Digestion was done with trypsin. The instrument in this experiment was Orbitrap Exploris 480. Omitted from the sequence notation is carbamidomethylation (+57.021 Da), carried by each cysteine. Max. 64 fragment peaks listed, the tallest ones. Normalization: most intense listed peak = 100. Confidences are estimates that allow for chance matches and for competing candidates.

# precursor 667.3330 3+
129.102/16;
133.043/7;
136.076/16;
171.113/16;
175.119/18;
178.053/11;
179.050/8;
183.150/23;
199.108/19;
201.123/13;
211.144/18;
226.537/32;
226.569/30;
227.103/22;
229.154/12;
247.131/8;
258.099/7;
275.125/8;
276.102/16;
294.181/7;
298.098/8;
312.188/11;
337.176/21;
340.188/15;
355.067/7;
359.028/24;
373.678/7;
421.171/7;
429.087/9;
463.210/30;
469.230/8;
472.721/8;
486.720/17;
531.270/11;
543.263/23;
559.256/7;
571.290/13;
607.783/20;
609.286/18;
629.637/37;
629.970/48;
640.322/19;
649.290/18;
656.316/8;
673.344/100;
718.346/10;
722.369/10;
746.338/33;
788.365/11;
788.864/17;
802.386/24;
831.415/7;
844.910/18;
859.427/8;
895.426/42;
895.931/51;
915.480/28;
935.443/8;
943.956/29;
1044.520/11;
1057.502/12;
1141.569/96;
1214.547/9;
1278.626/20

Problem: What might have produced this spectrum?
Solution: IPTLCHHPELEPIGACR
Estimated confidence: 99%

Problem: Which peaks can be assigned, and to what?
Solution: 175.12 is y1 | 463.21 is y4 | 673.34 is y6 | 337.18 is y6++ | 802.39 is y7 | 915.48 is y8 | 1044.52 is y9 | 1141.57 is y10 | 571.29 is y10++ | 1278.63 is y11 | 788.37 is y13++ | 844.91 is y14++ | 895.43 is y15++ | 943.96 is y16++ | 629.64 is y16+++ | 211.14 is b2 | 312.19 is b3 | 722.37 is b6 | 859.43 is b7 | 543.26 is b9++ | 559.26 is y5-NH3 | 656.32 is y6-NH3 | 935.44 is y16-NH3++ | 294.18 is b3-H2O | 183.15 is a2 | 171.11 is int(IG) | 199.11 is int(PT) | 227.10 is int(PE) | 247.13 is int(HH-CO) | 275.13 is int(HH) | 298.10 is int(CH) | 340.19 is int(PEL) | 469.23 is int(PELE) | 609.29 is int(PTLCH) | 746.34 is int(PTLCHH) | 133.04 is imm(C(cam)) | 629.97 is y16+++ 13C | 788.86 is y13++ 13C | 895.93 is y15++ 13C